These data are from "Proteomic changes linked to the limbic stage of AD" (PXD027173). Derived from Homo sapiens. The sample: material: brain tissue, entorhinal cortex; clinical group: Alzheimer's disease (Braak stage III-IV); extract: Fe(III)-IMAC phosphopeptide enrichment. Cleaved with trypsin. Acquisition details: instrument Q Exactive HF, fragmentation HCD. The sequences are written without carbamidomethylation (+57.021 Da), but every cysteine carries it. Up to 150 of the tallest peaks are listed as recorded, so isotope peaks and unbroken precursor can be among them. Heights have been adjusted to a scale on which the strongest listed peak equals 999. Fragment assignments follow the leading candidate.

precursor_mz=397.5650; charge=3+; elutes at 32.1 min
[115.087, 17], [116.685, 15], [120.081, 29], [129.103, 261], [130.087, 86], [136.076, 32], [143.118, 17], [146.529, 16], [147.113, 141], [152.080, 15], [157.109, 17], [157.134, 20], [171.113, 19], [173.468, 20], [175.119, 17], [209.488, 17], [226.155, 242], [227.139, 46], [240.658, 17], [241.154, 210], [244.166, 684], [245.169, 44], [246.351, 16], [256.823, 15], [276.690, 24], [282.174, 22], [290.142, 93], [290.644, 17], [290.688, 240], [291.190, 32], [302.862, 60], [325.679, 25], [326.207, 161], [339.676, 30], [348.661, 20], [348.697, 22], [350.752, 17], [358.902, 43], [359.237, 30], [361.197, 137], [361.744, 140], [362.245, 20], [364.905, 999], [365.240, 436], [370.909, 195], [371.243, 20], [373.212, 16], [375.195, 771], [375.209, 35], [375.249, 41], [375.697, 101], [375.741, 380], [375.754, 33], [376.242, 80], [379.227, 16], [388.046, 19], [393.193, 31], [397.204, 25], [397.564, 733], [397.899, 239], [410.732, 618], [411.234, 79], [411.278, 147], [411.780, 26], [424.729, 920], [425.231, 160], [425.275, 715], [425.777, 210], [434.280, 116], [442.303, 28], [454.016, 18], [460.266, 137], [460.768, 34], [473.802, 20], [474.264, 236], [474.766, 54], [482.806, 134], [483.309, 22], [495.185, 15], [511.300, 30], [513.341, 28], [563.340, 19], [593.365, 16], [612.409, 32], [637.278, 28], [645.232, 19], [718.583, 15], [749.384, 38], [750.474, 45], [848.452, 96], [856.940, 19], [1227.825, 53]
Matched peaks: y1+ at 147.113; y2+ at 244.166; y4+ at 442.303; y5+ at 513.341; y6+ at 612.409; b2++ at 157.109; b4++ at 290.142; b5++ at 339.676; b6+ at 749.384; b6++ at 375.195; b7+ at 848.452; b7++ at 424.729; b8++ at 474.264; y1-H2O+ at 129.103; y1-NH3+ at 130.087; y2-H2O+ at 226.155; y2-NH3+ at 227.139; y3-NH3+ at 326.207; y4-NH3+ at 425.275; b4-H3PO4++ at 241.154; b5-H3PO4++ at 290.688; b7-H3PO4+ at 750.474; b7-H3PO4++ at 375.741; b9-H3PO4++ at 473.802; p-H3PO4+++ at 364.905; p+++ at 397.564; int. VA-CO at 143.118; int. VA at 171.113; y2+ isotope at 245.169; b4++ isotope at 290.644; b5-H3PO4++ isotope at 291.190; p-H3PO4+++ isotope at 365.240; b6++ isotope at 375.697; b7-H3PO4++ isotope at 376.242; p+++ isotope at 397.899; b7++ isotope at 425.231; b8++ isotope at 474.766
Proposed sequence: RRVS(ph)VAVVPK (99%)
Elemental formula: C49H92N17O15P; Calculated monoisotopic mass: 1189.6696 Da; Explained intensity: 74%; Cleavages seen: 7 of 9; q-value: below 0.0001; Organism: Homo sapiens; Order taken from the database: V3-S4